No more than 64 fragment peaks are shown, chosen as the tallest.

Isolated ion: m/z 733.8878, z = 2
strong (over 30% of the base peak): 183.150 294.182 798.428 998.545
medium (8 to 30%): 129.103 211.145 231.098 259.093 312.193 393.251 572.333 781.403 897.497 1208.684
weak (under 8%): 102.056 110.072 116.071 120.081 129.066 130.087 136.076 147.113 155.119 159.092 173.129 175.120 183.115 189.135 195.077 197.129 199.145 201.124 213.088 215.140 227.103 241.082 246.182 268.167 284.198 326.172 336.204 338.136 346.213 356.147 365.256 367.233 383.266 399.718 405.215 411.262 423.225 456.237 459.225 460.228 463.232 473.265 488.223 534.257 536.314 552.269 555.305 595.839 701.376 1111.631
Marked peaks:
* 102.06 = a1
* 110.07 = imm(H)
* 120.08 = imm(F)
* 173.13 = TV-CO internal
* 183.12 = TV-H2O internal
* 183.15 = PL-CO internal
* 189.14 = y1
* 197.13 = VP internal
* 201.12 = TV internal
* 211.15 = PL internal
* 215.14 = LT internal
* 227.10 = EP internal
* 231.10 = a2
* 241.08 = b2-H2O
* 259.09 = b2
* 294.18 = PLT-H2O internal
* 312.19 = PLT internal
* 326.17 = VPE internal
* 336.20 = y2
* 338.14 = b3-H2O
* 356.15 = b3
* 399.72 = y6²⁺
* 411.26 = PLTV internal
* 456.24 = y3-NH3
* 463.23 = PEVH internal
* 473.27 = y3
* 552.27 = b5-H2O
* 555.31 = y4-NH3
* 572.33 = y4
* 595.84 = y10-H2O²⁺
* 701.38 = y5
* 781.40 = y6-NH3
* 798.43 = y6
* 897.50 = y7
* 998.55 = y8
* 1111.63 = y9
* 1208.68 = y10
Candidate: EEPLTVPEVHFR[+14.0157] (very likely, 90%)
Modifications: methylation on R12 | Formula: C67H103N17O20 | Calculated monoisotopic mass: 1465.7565 Da | Bonds covered: 10 of 11 | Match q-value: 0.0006 | Precursor neutral mass: 1465.761 Da

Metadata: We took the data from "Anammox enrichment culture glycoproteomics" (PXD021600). The study's record names Candidatus Kuenenia stuttgartensis and Candidatus Brocadia sapporoensis. Sample details: material: enrichment culture biomass. Protease used: trypsin. Fragmentation by HCD; spectra measured on Q Exactive.